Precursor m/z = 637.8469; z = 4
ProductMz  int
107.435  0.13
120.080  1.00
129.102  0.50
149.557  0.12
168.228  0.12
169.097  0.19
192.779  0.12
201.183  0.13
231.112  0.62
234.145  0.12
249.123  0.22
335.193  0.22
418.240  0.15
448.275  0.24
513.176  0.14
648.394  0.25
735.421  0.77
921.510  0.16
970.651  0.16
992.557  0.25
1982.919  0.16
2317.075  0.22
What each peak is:
120.080	imm(F)
735.421	y7
129.102	y1-H2O
648.394	y6
992.557	y10
448.275	y4
335.193	y3
249.123	a2
169.097	PA internal
921.510	y9
234.145	y2
Candidates:
  EFTPAVHASLDKFLASVSTVLTSK: 0.90
PTMs: none | Formula: C116H186N28O36 | Share of listed intensity explained: 65% | Bond coverage: 7 of 23 | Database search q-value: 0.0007 | From protein: Hemoglobin subunit alpha (HBA1, P69905) | Residues: 117-140 | Species: Homo sapiens | Measured neutral mass: 2547.358 Da | Residues whose order the peaks leave open: E1-L14, S16-V17, T19-V20, S23-K24

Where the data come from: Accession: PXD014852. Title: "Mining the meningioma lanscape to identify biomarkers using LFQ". Taxonomy: Homo sapiens. Sample details: material: brain tumor tissue; clinical group: meningioma. Protease: trypsin. Which instrument and fragmentation? Q Exactive and HCD.